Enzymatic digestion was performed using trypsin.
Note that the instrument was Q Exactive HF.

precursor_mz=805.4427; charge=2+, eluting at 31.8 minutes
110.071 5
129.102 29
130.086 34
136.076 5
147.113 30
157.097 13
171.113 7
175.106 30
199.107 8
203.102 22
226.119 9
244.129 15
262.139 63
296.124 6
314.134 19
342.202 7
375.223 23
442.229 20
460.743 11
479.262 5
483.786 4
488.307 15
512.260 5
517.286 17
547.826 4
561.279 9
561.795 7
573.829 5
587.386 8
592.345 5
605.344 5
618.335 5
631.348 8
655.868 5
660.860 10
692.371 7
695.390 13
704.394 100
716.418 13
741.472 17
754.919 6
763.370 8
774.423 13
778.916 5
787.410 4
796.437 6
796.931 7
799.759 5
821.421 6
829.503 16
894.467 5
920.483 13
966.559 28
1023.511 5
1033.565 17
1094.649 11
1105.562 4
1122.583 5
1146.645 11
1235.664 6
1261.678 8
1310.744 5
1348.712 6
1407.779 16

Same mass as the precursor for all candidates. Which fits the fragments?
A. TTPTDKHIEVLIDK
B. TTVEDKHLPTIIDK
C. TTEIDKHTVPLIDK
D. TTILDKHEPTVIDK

Answer: A

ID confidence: very high
Fragment assignments:
- 147.113: y1
- 262.139: y2
- 375.223: y3
- 488.307: y4
- 716.418: y6
- 829.503: y7
- 966.559: y8
- 483.786: y8++
- 1094.649: y9
- 547.826: y9++
- 605.344: y10++
- 1310.744: y11
- 655.868: y11++
- 1407.779: y12
- 704.394: y12++
- 754.919: y13++
- 203.102: b2
- 894.467: b8
- 1023.511: b9
- 512.260: b9++
- 1122.583: b10
- 561.795: b10++
- 1235.664: b11
- 618.335: b11++
- 129.102: y1-H2O
- 130.086: y1-NH3
- 244.129: y2-H2O
- 695.390: y12-H2O++
- 763.370: b7-H2O
- 1105.562: b10-NH3
- 175.106: a2
- 796.437: precursor-H2O++
- 796.931: precursor-NH3++
- 171.113: internal-TP-CO
- 199.107: internal-TP
- 296.124: internal-PTD-H2O
- 314.134: internal-PTD
- 342.202: internal-IEV
- 442.229: internal-PTDK
- 479.262: internal-HIEV
- 692.371: internal-PTDKHI
- 110.071: immonium H